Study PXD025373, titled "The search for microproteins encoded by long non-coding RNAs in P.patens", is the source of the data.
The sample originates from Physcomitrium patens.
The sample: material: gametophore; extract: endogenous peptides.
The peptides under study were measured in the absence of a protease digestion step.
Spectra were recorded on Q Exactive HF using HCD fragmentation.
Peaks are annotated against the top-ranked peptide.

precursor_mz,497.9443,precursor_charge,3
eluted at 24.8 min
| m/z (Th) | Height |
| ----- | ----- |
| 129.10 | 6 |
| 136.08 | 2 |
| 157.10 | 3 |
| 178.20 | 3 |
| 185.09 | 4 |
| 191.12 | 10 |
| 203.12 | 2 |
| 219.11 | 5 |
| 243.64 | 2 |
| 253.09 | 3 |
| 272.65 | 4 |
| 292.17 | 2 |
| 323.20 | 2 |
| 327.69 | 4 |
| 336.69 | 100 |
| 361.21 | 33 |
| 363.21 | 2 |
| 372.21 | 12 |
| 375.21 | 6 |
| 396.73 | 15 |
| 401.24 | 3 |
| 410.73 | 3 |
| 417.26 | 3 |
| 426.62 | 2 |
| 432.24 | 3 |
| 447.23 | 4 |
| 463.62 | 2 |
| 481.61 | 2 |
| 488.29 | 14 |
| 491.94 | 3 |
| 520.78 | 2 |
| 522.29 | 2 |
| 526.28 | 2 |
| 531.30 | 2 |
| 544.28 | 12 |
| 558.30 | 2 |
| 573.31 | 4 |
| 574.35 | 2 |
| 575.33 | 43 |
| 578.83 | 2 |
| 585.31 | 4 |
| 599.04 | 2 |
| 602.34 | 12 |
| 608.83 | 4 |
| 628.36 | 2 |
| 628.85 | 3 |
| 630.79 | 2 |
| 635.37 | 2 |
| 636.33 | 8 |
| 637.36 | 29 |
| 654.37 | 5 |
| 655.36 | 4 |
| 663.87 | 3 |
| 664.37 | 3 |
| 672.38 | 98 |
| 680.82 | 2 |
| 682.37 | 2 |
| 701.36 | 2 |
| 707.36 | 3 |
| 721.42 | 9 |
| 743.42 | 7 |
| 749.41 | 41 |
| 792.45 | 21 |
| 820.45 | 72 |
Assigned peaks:
417.26 → y3 +NRK
488.29 → y4 +A
575.33 → y5 +S
672.38 → y6 +P
336.69 → y6^2
743.42 → y7 +A
372.21 → y7^2
637.36 → y12^2
219.11 → b2 +FA
432.24 → b4 +GR
636.33 → b6 +FG
749.41 → b7 +L
375.21 → b7^2
820.45 → b8 +A
410.73 → b8^2
129.10 → y1-H2O
558.30 → y5-NH3
654.37 → y6-H2O
655.36 → y6-NH3
327.69 → y6-H2O^2
363.21 → y7-H2O^2
522.29 → y10-NH3^2
628.36 → y12-H2O^2
628.85 → y12-NH3^2
663.87 → y13-H2O^2
664.37 → y13-NH3^2
191.12 → a2
721.42 → a7
792.45 → a8
491.94 → p-H2O^3
157.10 → int. PS-CO
185.09 → int. PS
526.28 → int. PSANR
Ranking:
1) FAGRFGLAPSANRK | very high
Modifications: none; Calculated mass: 1490.8106 Da; Backbone bonds with an ion: 8 of 13; Precursor neutral mass: 1490.811 Da; Residues whose order the peaks leave open: F1-A2, G3-R4, F5-G6, N12-K14